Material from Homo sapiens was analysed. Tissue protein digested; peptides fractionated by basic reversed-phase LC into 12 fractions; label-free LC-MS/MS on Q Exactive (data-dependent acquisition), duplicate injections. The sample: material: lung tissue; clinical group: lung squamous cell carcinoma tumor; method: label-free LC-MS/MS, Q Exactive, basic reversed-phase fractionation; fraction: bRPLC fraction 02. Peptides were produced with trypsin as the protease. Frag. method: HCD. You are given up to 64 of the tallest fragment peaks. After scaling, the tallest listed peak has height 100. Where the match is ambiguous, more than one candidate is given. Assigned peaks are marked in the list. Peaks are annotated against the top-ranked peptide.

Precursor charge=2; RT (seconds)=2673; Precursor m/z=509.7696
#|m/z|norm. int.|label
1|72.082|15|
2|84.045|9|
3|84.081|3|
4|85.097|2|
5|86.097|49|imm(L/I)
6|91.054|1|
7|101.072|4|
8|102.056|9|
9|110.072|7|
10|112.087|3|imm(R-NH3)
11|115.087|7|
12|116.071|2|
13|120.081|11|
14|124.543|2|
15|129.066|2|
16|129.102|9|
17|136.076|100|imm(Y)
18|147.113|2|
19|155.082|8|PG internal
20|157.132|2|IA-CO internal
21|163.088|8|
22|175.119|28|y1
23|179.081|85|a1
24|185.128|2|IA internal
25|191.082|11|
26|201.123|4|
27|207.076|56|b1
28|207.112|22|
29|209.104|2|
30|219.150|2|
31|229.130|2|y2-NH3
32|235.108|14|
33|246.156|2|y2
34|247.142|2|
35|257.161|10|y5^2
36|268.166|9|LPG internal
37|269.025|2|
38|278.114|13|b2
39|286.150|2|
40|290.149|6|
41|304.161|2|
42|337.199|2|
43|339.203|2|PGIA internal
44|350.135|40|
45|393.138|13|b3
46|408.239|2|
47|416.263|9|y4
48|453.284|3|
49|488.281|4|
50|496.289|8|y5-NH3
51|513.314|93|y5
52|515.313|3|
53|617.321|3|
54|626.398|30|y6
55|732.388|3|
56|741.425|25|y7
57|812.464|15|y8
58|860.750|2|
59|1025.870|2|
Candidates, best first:
1. (carb)-YADLPGIAR [99%]
Modifications: carbamylation on the N-terminus; Calculated mass: 1017.5243 Da; Bond coverage: 7 of 8; From protein: Dynactin subunit 2 (DCTN2, Q13561); Residues: 6-14; Organism: Homo sapiens